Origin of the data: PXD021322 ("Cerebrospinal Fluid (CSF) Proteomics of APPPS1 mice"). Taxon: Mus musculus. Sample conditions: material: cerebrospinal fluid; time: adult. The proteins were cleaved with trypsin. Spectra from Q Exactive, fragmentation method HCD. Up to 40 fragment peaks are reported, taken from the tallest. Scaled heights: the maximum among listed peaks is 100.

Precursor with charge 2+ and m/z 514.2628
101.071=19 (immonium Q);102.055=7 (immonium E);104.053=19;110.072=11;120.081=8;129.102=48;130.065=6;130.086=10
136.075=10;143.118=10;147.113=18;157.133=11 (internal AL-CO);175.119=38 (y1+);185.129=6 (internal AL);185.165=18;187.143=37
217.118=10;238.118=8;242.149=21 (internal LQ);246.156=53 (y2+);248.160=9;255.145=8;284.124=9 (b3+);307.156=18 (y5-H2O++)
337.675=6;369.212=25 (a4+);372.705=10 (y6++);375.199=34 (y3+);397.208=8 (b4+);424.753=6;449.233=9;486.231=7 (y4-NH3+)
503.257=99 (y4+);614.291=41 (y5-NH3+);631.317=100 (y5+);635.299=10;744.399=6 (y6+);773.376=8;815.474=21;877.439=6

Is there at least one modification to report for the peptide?
Yes. Reportable: cyclisation to pyroglutamate on the N-terminus.

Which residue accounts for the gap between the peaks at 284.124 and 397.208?
Peak-to-peak difference 113.084; matches leucine or isoleucine (L/I), residue mass 113.084.

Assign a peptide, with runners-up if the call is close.
[Gln->pyro-Glu]-QTALQQEAR - 99%

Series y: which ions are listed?
y1, y2, y3, y4, y5 and y6.

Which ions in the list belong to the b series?
b3 and b4.

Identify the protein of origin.
Neuronal pentraxin receptor (Nptxr, Q99J85), residues 130 to 138.